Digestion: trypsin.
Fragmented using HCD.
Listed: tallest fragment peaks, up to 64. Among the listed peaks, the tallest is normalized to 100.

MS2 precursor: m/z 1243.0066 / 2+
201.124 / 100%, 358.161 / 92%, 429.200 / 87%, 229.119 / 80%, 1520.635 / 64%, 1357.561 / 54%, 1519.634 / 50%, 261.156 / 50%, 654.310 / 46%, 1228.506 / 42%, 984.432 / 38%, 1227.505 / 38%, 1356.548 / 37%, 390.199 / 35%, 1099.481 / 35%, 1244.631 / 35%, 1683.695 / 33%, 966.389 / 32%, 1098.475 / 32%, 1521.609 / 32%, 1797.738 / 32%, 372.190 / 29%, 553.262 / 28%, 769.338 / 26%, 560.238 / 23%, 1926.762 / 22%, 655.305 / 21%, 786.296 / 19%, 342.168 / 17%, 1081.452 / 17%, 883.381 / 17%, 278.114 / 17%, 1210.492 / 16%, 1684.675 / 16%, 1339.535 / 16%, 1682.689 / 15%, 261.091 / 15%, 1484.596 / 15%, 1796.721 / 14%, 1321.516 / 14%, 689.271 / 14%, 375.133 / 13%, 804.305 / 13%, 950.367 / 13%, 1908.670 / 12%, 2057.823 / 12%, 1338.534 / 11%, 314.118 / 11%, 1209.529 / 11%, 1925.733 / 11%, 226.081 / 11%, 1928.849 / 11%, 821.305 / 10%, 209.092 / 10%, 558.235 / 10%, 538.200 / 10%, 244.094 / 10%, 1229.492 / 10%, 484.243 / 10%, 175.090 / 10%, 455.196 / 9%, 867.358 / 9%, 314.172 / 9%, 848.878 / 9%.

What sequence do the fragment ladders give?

Charge 2+ and m/z 1243.0066 put the neutral mass of the precursor at 2483.999 Da.

y series, reading in from the C-terminus, initial value water plus a proton (19.018):
y2 261.156: +242.138 = a mass that would fit E + L/I, or K + N
y3 390.199: +129.043 = E
y4 553.262: +163.063 = Y
y5 654.310: +101.048 = T
y6 769.338: +115.028 = D
y7 883.381: +114.043 = N
y8 984.432: +101.051 = T
y9 1098.475: +114.043 = N
y10 1227.505: +129.030 = E
y11 1356.548: +129.043 = E
y13 1682.689: +326.141 = possibly Y + Y
y14 1796.721: +114.032 = N
Taking the last y ion from MH+ leaves 688.28 = an unassigned stretch

b fragments, read from the N-terminus, starting with one proton (1.007):
b2 229.119: +228.112 = a mass that would fit D + L/I, or E + V, or M + P
b3 358.161: +129.042 = E
b4 429.200: +71.039 = A
b5 560.238: +131.038 = M
b6 689.271: +129.033 = E
b8 966.389: +277.118 = a mass that would fit N + Y

Joining the ladders at b 966.389 and y 1682.689: 163.06 = Y
Joining the ladders at b 966.389 and y 1356.548: 163.08 = Y

So far the sequence reads (228.112 Da)EAMENYYEENTNDTYE(242.138 Da), with masses in place of the unread parts.

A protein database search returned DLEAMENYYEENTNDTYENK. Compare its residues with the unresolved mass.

DL weighs 228.111, for the gap of 228.112.
NK weighs 242.138, for the gap of 242.138.
Calculated mass 2483.991 Da; observed 2483.999 Da.

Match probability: 0.99
Matched peaks:
201.124: a2
226.081: int EN-H2O
229.119: b2
244.094: int EN
261.091: int ME
261.156: y2
278.114: int NY
314.172: int LEA
358.161: b3
372.190: y3-H2O
375.133: int MEN
390.199: y3
429.200: b4
538.200: int MENY
553.262: y4
560.238: b5
654.310: y5
689.271: b6
769.338: y6
786.296: b7-NH3
883.381: y7
966.389: b8
984.432: y8
1081.452: y9-NH3
1098.475: y9
1099.481: y9 isotope
1210.492: y10-NH3
1227.505: y10
1228.506: y10 isotope
1338.534: y11-H2O
1339.535: y11-NH3
1356.548: y11
1357.561: y11 isotope
1519.634: y12
1520.635: y12 isotope
1682.689: y13
1796.721: y14